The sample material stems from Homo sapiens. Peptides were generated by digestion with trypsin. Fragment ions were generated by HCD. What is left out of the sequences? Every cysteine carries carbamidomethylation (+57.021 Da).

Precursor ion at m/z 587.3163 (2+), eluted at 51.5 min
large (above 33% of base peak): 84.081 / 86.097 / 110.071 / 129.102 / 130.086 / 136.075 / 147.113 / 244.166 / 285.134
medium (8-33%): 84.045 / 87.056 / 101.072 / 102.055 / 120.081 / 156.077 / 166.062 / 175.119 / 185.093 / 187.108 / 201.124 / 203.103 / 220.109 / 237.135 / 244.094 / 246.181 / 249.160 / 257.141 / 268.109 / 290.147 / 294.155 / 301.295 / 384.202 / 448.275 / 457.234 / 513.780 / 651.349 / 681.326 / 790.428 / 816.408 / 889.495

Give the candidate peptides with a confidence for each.
FHVDQVTTVK (0.99)

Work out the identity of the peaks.
285.134: b2
110.071: Imm-H
84.081: Imm-K-NH3
129.102: y1-H2O
147.113: y1
130.086: y1-NH3
889.495: y8
120.081: Imm-F
84.045: Imm-Q-NH3
790.428: y7
257.141: a2
448.275: y4
246.181: y2
513.780: y9^2+
101.072: Imm-Q
384.202: b3

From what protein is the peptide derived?
Alpha-1-antitrypsin (SERPINA1, P01009), residues 232 to 241.